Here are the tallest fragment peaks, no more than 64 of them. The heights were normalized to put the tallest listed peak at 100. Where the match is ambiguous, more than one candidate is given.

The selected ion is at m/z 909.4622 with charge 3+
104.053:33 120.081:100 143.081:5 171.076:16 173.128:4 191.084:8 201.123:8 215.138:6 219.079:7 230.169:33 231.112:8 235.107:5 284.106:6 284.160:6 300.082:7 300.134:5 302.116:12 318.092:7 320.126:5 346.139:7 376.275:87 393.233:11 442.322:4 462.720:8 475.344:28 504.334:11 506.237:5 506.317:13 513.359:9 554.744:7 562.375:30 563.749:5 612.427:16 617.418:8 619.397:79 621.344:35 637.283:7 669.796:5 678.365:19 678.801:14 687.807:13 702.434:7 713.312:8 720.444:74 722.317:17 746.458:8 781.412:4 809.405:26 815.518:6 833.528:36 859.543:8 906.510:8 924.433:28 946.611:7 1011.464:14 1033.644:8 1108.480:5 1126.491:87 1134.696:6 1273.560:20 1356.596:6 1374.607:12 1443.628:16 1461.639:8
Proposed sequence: (tmt)-YLDGMDSDFTSMTSLLTGSVK(tmt)
Confidence: 99%
Precursor mass error: +1.9 ppm
Backbone bonds with an ion: 20 of 20
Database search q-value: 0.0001
Source protein: BET1-like protein (BET1L, Q9NYM9)
Protein positions: 52-72
Taxon: Homo sapiens
Ion assignments:
104.053 33 imm. M
120.081 100 imm. F
143.081 5 unknown
171.076 16 unknown
173.128 4 SL-28 internal
191.084 8 SM-28 internal
201.123 8 SL internal
215.138 6 LT internal
219.079 7 SM internal
230.169 33 tag ion
231.112 8 unknown
235.107 5 unknown
284.106 6 unknown
284.160 6 unknown
300.082 7 DSD-18 internal
300.134 5 unknown
302.116 12 TSM-18 internal
318.092 7 DSD internal
320.126 5 TSM internal
346.139 7 unknown
376.275 87 y1
393.233 11 b1
442.322 4 unknown
462.720 8 unknown
475.344 28 y2
504.334 11 unknown
506.237 5 unknown
506.317 13 b2
513.359 9 unknown
554.744 7 unknown
562.375 30 y3
563.749 5 unknown
612.427 16 unknown
617.418 8 unknown
619.397 79 y4
621.344 35 b3
637.283 7 unknown
669.796 5 unknown
678.365 19 b4
678.801 14 unknown
687.807 13 unknown
702.434 7 y5-18
713.312 8 unknown
720.444 74 y5
722.317 17 unknown
746.458 8 unknown
781.412 4 a5
809.405 26 b5
815.518 6 y6-18
833.528 36 y6
859.543 8 unknown
906.510 8 unknown
924.433 28 b6
946.611 7 y7
1011.464 14 b7
1033.644 8 y8
1108.480 5 b8-18
1126.491 87 b8
1134.696 6 y9
1273.560 20 b9
1356.596 6 b10-18
1374.607 12 b10
1443.628 16 b11-18
1461.639 8 b11

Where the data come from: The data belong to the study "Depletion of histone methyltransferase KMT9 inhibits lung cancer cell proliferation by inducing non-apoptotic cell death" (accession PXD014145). The sample was prepared from Homo sapiens. Conditions of this sample: strain: A549; material: cells; time: 3 days after transfection; medium: DMEM with 10% fetal calf serum; mixed conditions: siControl and siKMT9alpha knock-down, 4 replicates each. Digestion protease: trypsin. Recorded with HCD fragmentation (instrument: Q Exactive).